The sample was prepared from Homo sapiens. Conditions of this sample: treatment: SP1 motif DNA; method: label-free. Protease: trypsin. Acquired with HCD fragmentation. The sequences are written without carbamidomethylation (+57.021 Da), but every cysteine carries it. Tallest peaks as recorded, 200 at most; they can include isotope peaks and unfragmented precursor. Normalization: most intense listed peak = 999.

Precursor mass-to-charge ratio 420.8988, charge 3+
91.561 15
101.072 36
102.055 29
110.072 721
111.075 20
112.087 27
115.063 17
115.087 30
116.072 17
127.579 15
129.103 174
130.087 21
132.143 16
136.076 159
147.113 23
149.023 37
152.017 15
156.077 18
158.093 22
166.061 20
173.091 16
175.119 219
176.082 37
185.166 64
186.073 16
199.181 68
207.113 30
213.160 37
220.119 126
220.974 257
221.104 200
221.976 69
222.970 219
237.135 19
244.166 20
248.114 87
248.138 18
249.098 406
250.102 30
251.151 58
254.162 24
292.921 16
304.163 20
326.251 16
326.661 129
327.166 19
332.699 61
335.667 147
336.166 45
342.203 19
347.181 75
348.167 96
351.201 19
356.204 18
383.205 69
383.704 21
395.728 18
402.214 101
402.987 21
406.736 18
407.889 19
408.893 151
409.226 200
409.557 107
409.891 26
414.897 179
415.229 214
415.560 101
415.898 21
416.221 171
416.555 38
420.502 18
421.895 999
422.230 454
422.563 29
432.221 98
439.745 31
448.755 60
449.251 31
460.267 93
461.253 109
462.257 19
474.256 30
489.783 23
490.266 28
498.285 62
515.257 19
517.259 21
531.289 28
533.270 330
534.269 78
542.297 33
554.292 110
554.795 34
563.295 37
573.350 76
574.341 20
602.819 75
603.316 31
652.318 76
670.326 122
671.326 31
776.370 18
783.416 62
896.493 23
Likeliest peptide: QHVLIHTQER
Probability correct: 99%
Share of listed intensity explained: 48%; Protein's organism: Homo sapiens; Neutral mass: 1259.675 Da
Fragment annotation: 101.072: a1; 102.055: immonium E; 110.072: immonium H; 111.075: immonium H+i; 112.087: immonium R-NH3; 158.093: y1-NH3; 175.119: y1; 185.166: internal VL-CO; 213.160: internal VL; 237.135: internal HV; 248.114: b2-H2O; 249.098: b2-NH3; 250.102: b2-NH3+i; 251.151: internal IH; 304.163: y2; 326.661: y5-H2O^2; 327.166: y5-H2O^2+i; 335.667: y5^2; 336.166: y5^2+i; 347.181: b3-H2O; 348.167: b3-NH3; 356.204: b6-NH3^2; 383.205: y6-H2O^2; 383.704: y6-H2O^2+i; 414.897: precursor-H2O^3; 415.229: precursor-NH3^3; 415.560: precursor-NH3^3+i; 415.898: precursor-NH3^3+2i; 432.221: y3; 439.745: y7-H2O^2; 448.755: y7^2; 460.267: b4-H2O; 461.253: b4-NH3; 462.257: b4-NH3+i; 498.285: y8^2; 515.257: y4-H2O; 533.270: y4; 534.269: y4+i; 573.350: b5-H2O; 574.341: b5-NH3; 652.318: y5-H2O; 670.326: y5; 671.326: y5+i; 783.416: y6; 896.493: y7